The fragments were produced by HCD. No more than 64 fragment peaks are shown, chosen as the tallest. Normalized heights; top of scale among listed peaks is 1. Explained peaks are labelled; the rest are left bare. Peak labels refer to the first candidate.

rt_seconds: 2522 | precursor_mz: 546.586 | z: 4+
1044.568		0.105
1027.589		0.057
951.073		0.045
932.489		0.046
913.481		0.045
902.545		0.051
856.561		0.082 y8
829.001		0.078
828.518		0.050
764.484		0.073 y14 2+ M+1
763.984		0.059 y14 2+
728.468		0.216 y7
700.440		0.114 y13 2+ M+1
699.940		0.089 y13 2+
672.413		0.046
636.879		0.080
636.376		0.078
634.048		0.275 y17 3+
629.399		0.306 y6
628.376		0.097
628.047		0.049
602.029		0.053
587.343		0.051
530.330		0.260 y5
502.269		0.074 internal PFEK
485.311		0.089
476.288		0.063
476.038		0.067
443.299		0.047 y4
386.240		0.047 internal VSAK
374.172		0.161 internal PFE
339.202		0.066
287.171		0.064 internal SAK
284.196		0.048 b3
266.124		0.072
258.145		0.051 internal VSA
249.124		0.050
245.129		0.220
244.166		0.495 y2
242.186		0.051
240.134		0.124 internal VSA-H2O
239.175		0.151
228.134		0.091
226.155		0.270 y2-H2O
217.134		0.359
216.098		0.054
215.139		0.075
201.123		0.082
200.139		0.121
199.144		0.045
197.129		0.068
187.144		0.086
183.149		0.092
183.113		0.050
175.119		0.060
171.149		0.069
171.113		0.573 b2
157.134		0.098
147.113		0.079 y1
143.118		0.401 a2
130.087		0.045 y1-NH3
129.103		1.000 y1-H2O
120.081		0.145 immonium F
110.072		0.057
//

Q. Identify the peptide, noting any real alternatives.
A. VALPFEKSQLTLKVVSAKPK, probability 99%

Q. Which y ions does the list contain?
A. y1, y2, y4, y5, y6, y7, y8, y13, y14 and y17.

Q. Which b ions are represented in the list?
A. b2 and b3.